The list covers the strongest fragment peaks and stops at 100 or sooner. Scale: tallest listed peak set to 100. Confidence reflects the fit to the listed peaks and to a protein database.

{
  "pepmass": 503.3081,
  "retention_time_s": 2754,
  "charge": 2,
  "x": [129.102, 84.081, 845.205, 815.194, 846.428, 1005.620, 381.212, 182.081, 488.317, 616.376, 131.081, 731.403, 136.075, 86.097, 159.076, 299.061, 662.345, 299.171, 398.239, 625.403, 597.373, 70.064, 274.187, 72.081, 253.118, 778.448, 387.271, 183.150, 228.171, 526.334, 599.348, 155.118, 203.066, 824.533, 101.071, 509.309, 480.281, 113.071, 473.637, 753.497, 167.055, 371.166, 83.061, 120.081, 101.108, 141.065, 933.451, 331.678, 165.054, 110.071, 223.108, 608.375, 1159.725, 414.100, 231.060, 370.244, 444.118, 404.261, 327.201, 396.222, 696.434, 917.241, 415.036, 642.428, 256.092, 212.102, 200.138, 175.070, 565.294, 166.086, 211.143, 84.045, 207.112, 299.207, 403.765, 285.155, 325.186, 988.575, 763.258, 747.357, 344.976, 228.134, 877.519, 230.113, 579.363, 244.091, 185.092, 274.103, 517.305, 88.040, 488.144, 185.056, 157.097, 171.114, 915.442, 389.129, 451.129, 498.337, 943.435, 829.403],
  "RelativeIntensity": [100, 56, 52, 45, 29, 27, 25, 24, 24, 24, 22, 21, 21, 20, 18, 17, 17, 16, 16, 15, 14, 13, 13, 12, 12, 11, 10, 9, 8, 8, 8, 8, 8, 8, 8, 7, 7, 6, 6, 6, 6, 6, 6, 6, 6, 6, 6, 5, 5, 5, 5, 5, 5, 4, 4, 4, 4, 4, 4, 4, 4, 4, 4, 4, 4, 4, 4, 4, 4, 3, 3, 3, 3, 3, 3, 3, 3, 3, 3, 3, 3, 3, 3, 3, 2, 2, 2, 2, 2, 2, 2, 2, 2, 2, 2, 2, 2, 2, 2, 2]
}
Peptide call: KVANLVKAY (secure, 99%)
Mass error: -0.2 ppm; Explained intensity: 32%; Cleavages seen: 7 of 8; Precursor neutral mass: 1004.602 Da; Order taken from the database: N4-L5
Ions assigned:
| m/z | ion |
|---|---|
| 182.081 | y(1) |
| 253.118 | y(2) |
| 381.212 | y(3) |
| 480.281 | y(4) |
| 778.448 | y(7) |
| 877.519 | y(8) |
| 228.171 | b(2) |
| 299.207 | b(3) |
| 526.334 | b(5) |
| 625.403 | b(6) |
| 753.497 | b(7) |
| 824.533 | b(8) |
| 211.143 | b(2)-17 |
| 396.222 | b(4)-17 |
| 509.309 | b(5)-17 |
| 608.375 | b(6)-17 |
| 403.765 | b(8)-18^2 |
| 404.261 | b(8)-17^2 |
| 101.108 | a(1) |
| 498.337 | a(5) |
| 285.155 | internal VAN |
| 299.171 | internal ANL |
| 327.201 | internal NLV |
| 398.239 | internal VANL |
| 72.081 | imm. V |
| 84.081 | imm. K-17 |
| 86.097 | imm. L/I |
| 136.075 | imm. Y |
Another precursor seems to contribute: ASDDQTIRV [z=2] - b(2) 159.076, b(3) 274.103, y(2) 274.187, y(3) 387.271, b(4) 389.129, y(4) 488.317, y(5) 616.376, y(6) 731.403, y(7) 846.428

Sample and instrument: Sample origin: Homo sapiens. The sample: extract: MHC class I immunoprecipitated peptides. Keep in mind that nobody digested this sample with a protease before measuring it. The instrument was orbitrap.